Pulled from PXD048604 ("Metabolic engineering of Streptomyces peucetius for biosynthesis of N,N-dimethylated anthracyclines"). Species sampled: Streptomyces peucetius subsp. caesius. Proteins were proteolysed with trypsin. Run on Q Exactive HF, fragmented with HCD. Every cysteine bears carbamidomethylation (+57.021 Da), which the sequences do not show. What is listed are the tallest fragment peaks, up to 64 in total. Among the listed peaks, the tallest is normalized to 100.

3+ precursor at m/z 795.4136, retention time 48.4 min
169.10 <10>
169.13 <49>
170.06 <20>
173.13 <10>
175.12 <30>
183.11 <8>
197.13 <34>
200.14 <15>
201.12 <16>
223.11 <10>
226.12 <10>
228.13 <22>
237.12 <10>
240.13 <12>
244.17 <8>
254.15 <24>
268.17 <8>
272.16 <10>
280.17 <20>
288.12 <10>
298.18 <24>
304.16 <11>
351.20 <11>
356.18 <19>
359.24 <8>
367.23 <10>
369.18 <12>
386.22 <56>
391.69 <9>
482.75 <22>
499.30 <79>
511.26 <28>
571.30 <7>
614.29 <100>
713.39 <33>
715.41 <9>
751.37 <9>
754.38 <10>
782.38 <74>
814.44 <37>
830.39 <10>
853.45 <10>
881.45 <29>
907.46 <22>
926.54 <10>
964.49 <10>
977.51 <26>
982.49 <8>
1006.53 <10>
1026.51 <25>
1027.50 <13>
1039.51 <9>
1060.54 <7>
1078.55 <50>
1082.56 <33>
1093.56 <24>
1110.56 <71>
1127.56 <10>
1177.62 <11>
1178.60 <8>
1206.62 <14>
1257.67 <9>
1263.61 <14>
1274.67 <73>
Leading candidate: RDNLDPAVTGAPVTYTVDLPGGR
Confidence: confident
Competing matches: none close
PTMs: none | Calculated monoisotopic mass: 2383.2132 Da | Precursor mass error: +2.4 ppm | Explained intensity: 78% | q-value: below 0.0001 | Neutral mass: 2383.219 Da
Peaks accounted for:
* 169.10 = int. PA
* 169.13 = int. PV-CO
* 173.13 = int. VT-CO
* 175.12 = y1
* 183.11 = int. VT-H2O
* 197.13 = int. PV
* 200.14 = int. NL-CO
* 201.12 = int. VT
* 226.12 = int. GAP
* 228.13 = int. NL
* 254.15 = int. AVT-H2O
* 268.17 = int. PAV
* 272.16 = int. AVT
* 280.17 = int. PVT-H2O
* 298.18 = int. PVT
* 356.18 = b6 2+
* 369.18 = y4-NH3
* 386.22 = y4
* 391.69 = b7 2+
* 482.75 = b9-H2O 2+
* 499.30 = y5
* 511.26 = b10-H2O 2+
* 614.29 = b5
* 713.39 = y7
* 754.38 = a7
* 782.38 = b7
* 814.44 = y8
* 853.45 = a8
* 881.45 = b8
* 964.49 = b9-H2O
* 977.51 = y9
* 982.49 = b9
* 1039.51 = b10
* 1060.54 = y10-H2O
* 1078.55 = y10
* 1082.56 = a11
* 1110.56 = b11
* 1177.62 = y11
* 1274.67 = y12